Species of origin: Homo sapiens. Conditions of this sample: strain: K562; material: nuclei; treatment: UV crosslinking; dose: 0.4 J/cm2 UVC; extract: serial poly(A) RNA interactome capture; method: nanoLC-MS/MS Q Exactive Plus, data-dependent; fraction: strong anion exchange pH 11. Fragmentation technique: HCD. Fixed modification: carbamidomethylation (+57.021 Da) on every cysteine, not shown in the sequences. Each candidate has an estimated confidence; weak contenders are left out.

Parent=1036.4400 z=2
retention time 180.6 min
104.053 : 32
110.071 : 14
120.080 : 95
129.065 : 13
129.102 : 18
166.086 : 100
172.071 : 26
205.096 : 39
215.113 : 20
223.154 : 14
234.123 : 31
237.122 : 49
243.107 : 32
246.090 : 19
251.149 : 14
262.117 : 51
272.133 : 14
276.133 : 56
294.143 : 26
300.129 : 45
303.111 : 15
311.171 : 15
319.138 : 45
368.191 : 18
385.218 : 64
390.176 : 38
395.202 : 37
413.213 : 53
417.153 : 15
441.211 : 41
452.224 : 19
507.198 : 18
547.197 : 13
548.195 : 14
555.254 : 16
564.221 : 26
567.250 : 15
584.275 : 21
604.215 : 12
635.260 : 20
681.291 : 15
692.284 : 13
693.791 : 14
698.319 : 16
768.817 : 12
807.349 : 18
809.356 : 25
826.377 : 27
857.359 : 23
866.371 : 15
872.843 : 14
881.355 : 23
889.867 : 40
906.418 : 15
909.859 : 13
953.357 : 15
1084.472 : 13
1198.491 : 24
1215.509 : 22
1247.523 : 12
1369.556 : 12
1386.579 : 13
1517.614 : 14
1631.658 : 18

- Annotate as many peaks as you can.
  y1 = 166.09, y2 = 237.12, y3 = 294.14, y4 = 441.21, y5 = 555.25, y9 = 857.36, b3 = 172.07, b4 = 243.11, b5 = 300.13, b6 = 413.21, b8 = 584.28, b9 = 698.32, b10 = 826.38, b13 = 1084.47, b14 = 1215.51, b17 = 1386.58, b18 = 1517.61, b19 = 1631.66, y3-18 = 276.13, b6-18 = 395.20, b7-18 = 452.22, b8-17 = 567.25, b9-17 = 681.29, b10-17 = 809.36, b11-17 = 866.37, b14-17 = 1198.49, b17-17 = 1369.56, a4 = 215.11, a5 = 272.13, a6 = 385.22, int(GA) = 129.07, int(FG) = 205.10, int(NF-28) = 234.12, int(NM) = 246.09, int(NF) = 262.12, int(NMG) = 303.11, int(NFG) = 319.14, int(NFGA) = 390.18, imm(M) = 104.05, imm(F) = 120.08

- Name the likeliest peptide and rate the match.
  GGGAGLGNNQGSNMGGGMNFGAF
Assignment confidence: very strong

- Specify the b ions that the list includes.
  b3, b4, b5, b6, b8, b9, b10, b13, b14, b17, b18 and b19.